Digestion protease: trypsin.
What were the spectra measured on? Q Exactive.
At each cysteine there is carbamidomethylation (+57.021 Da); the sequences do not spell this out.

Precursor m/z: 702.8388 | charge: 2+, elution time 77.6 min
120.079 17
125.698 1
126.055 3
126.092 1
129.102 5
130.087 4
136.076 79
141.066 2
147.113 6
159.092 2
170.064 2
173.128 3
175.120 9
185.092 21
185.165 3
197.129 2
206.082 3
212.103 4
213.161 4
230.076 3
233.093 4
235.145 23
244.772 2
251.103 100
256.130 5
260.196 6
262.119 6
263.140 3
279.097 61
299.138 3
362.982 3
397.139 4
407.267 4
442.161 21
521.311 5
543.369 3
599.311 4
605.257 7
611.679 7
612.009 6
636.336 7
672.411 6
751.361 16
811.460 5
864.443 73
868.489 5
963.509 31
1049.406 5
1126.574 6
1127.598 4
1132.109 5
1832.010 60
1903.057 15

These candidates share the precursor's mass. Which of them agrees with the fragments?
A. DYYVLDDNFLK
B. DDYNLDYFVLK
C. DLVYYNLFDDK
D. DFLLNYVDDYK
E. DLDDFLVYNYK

Answer: A

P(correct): 99%
Annotation:
* 120.079 = immonium F
* 129.102 = y1-H2O
* 130.087 = y1-NH3
* 136.076 = immonium Y
* 147.113 = y1
* 185.165 = internal VL-CO
* 213.161 = internal VL
* 230.076 = internal DN
* 235.145 = internal YV-CO
* 251.103 = a2
* 260.196 = y2
* 262.119 = internal NF
* 263.140 = internal YV
* 279.097 = b2
* 407.267 = y3
* 442.161 = b3
* 521.311 = y4
* 636.336 = y5
* 751.361 = y6
* 864.443 = y7
* 963.509 = y8
* 1126.574 = y9